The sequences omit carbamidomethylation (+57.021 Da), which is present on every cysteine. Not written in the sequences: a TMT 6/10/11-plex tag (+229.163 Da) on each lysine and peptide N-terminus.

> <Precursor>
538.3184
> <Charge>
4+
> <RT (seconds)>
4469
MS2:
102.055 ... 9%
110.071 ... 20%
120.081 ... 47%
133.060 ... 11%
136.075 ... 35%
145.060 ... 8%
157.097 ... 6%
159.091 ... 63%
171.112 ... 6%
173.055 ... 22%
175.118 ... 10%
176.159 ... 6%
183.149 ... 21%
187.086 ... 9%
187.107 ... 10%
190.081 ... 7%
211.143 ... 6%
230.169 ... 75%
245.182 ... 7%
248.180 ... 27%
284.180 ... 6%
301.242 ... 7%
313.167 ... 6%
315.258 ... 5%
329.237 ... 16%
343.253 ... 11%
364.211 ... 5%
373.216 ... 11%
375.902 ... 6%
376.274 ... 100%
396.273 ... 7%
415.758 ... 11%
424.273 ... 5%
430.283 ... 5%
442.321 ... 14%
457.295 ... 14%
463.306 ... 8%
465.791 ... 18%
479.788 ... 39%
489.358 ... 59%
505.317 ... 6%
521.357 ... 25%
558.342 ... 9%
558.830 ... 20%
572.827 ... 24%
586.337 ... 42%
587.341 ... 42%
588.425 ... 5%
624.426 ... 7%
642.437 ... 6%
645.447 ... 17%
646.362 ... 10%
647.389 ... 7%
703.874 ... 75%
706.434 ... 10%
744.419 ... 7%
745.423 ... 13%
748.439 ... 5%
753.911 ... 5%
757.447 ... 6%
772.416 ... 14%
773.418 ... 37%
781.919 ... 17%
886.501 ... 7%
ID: KENQWFDVGVIK, confident
Mods: only the fixed ones | Chemical formula: C92[13C]12H163N20[15N]3O25 | Calculated monoisotopic mass: 2149.2504 Da | Precursor mass error: -2.7 ppm | Matched intensity: 48% | Organism: Mus musculus | Observed mass: 2149.244 Da
Ions assigned:
  102.055 E immonium
  120.081 F immonium
  157.097 internal VG
  159.091 W immonium
  230.169 intact tag
  245.182 y2++
  376.274 y1
  415.758 b3++
  479.788 b4++
  489.358 y2
  572.827 b5++
  588.425 y3
  645.447 y4
  646.362 b6++
  703.874 b7++
  781.919 b9++

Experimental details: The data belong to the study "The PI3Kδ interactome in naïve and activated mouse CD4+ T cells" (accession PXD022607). The sample is from Mus musculus. Sample conditions: material: CD4+ T cell blasts; extract: streptavidin affinity purification; mixed: p110δ-AviTag vs control pull-down, unstimulated vs TCR-stimulated. Proteins were proteolysed with trypsin. The fragmentation method was HCD, and the measurements were made on Q Exactive Plus.